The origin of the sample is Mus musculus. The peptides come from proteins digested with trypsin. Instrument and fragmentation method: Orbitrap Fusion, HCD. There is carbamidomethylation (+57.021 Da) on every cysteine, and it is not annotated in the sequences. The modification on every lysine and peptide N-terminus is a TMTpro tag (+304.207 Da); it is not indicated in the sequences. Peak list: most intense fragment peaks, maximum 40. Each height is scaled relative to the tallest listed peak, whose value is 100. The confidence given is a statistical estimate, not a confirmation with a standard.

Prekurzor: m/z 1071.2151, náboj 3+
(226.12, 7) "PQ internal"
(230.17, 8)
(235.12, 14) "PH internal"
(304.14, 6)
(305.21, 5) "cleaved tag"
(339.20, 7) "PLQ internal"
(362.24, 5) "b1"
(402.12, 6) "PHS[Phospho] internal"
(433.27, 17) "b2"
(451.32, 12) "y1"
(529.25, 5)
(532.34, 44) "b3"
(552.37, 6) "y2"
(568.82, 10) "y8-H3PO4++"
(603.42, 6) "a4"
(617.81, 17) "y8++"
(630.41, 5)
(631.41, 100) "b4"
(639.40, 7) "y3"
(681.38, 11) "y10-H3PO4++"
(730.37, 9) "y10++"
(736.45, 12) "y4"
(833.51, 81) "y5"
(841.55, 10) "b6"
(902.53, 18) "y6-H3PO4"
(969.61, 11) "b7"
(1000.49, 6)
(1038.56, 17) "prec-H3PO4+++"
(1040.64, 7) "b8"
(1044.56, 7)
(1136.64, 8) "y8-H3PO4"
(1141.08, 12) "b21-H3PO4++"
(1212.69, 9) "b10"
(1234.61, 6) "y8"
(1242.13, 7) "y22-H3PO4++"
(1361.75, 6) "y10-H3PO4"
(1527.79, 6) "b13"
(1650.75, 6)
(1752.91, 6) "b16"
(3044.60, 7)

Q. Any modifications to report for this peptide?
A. Yes. Modification list: phosphorylation on S21.

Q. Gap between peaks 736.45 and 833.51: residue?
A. It works out to 97.06, which fits proline (P) (residue mass 97.05).

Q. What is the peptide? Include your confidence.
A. GAVVPLQAGDGEEGPAPQPHS[Phospho]PPSTK
Confidence: 99%

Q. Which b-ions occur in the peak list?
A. b1, b2, b3, b4, b6, b7, b8, b10, b13 and b16.

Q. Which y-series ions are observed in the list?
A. y1, y2, y3, y4, y5, y8 and y10.

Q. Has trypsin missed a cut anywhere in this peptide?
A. Zero.